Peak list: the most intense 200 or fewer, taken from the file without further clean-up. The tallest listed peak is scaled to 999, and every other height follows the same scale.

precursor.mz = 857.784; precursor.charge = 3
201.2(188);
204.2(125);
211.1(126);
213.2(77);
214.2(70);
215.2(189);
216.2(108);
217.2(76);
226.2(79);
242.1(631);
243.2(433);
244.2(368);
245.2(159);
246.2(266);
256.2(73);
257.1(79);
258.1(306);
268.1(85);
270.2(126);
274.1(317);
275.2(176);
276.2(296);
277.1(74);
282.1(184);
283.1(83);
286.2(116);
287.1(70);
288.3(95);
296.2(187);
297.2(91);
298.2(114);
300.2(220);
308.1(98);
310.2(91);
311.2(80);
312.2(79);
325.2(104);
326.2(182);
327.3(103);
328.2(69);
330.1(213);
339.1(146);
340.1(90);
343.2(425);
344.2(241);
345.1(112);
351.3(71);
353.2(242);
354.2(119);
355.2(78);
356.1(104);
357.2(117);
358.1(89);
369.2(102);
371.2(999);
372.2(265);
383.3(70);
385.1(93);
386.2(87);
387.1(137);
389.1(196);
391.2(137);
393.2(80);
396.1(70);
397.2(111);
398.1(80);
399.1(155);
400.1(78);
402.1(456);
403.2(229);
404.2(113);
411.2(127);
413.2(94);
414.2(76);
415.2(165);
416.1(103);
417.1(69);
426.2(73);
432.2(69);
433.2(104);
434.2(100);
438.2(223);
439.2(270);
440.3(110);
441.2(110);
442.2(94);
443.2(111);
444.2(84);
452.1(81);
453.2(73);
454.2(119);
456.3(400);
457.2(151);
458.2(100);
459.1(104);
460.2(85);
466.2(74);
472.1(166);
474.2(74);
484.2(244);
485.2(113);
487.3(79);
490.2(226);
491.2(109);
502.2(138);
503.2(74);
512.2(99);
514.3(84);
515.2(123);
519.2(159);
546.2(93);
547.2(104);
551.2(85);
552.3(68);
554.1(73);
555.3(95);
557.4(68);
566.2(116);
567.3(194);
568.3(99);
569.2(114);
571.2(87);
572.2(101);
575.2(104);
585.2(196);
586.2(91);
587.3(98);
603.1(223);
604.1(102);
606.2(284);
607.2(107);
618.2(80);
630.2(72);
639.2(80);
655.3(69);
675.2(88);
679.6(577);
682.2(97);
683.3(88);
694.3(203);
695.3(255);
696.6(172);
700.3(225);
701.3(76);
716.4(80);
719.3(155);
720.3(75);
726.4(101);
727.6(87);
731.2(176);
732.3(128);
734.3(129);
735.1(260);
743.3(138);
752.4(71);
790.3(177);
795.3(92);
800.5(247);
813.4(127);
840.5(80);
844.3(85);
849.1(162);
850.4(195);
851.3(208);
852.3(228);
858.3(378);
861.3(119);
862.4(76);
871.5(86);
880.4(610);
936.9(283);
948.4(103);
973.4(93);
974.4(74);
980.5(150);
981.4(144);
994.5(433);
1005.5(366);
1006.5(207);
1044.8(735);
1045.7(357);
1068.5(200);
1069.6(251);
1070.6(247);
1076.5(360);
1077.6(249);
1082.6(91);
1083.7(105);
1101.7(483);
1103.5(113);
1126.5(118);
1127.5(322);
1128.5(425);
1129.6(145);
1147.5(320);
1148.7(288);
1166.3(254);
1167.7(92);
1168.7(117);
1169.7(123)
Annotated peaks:
242.1 b3
276.2 y2
353.2 b4-H2O
371.2 b4
372.2 b4 iso1
391.2 y3
484.2 b5
519.2 y4
567.3 b6-H2O
585.2 b6
586.2 b6 iso1
606.2 y5
607.2 y5 iso1
679.6 y14 2+
700.3 b7
719.3 y6
720.3 y6 iso1
790.3 y7
813.4 b8
880.4 y17 2+
948.4 y9
973.4 b9
1005.5 y10
1006.5 y10 iso1
1044.8 y20 2+
1068.5 b10-H2O
1076.5 y11
1077.6 y11 iso1
1147.5 y12
Sequence: AGIEITDIC[Carbamidomethyl]LQPLAAGSAALSKDEK (prob. 99%)
Modifications: carbamidomethylation on C9 | Molecular formula: C110H187N29O39S | Share of listed intensity explained: 26% | Source protein: Cell division protein FtsA (ftsA, P28264) | Location: 176-200 | Taxon: Bacillus subtilis | Measured neutral mass: 2570.330 Da | Order not shown by the fragments: A1-I3, L10-Q11, P12-L13, S17-A18, E24-K25

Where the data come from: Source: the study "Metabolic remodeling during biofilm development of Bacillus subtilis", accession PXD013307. Taxon: Bacillus subtilis subsp. subtilis NCIB 3610 = ATCC 6051 = DSM 10. The protease used was trypsin. Fragmentation technique: HCD. Fragment m/z values are accurate only to about 0.5.